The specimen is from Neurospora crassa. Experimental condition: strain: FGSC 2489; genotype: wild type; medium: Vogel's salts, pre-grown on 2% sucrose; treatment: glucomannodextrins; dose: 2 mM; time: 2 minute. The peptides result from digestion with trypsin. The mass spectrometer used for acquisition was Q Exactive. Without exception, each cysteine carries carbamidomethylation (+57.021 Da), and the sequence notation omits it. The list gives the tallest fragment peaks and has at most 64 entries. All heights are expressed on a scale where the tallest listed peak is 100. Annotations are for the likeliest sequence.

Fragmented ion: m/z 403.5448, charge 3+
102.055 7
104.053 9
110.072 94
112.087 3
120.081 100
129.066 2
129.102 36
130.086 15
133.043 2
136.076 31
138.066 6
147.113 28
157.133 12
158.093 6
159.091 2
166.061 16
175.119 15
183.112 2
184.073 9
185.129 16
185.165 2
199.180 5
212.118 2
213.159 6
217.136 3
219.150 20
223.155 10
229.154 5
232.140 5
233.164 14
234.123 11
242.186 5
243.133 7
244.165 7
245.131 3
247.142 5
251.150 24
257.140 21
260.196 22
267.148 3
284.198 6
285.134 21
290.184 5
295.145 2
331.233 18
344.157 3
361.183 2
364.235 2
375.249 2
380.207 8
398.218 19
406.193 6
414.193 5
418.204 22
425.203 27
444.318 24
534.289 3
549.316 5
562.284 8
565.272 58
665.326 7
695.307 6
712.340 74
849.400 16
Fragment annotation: no assignments
Rank 1: unassigned
Observed mass: 1207.613 Da